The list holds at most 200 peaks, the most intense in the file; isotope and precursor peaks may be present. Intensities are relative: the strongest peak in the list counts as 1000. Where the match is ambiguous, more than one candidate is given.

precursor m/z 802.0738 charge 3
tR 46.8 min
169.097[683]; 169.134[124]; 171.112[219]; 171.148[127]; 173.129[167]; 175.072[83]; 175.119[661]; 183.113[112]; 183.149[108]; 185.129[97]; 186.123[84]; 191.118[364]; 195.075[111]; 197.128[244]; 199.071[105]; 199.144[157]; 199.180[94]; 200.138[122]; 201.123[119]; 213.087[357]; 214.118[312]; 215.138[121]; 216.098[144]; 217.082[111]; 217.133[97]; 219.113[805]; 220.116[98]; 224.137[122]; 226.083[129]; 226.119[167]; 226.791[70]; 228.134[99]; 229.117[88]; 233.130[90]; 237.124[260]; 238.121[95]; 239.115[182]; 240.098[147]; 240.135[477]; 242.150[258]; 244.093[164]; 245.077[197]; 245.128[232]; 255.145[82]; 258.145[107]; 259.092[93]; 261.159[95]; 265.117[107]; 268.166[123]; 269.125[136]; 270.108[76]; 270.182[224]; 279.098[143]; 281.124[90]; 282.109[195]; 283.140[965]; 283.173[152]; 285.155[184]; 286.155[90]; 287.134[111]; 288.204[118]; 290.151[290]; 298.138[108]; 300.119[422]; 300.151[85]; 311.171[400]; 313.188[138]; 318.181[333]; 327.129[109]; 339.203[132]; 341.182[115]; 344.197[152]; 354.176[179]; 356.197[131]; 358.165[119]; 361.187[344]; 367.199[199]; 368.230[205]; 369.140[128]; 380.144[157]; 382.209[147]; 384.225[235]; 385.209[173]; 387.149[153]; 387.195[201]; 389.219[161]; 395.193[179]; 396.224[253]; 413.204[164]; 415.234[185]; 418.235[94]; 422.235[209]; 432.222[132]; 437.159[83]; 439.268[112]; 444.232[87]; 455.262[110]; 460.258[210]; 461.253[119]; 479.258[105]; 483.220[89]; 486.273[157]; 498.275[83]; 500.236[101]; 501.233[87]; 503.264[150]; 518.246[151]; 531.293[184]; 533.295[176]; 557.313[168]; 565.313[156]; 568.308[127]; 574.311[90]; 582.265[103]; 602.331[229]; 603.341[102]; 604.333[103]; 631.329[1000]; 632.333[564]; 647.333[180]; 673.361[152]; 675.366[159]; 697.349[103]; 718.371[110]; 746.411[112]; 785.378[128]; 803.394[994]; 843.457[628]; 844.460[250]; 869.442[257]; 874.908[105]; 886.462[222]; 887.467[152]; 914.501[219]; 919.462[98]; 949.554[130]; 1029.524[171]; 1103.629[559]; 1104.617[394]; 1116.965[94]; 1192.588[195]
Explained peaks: nothing assigned
Putative peptide: not identified
Neutral mass: 2403.200 Da

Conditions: Digest: trypsin. Fragmentation mode: HCD.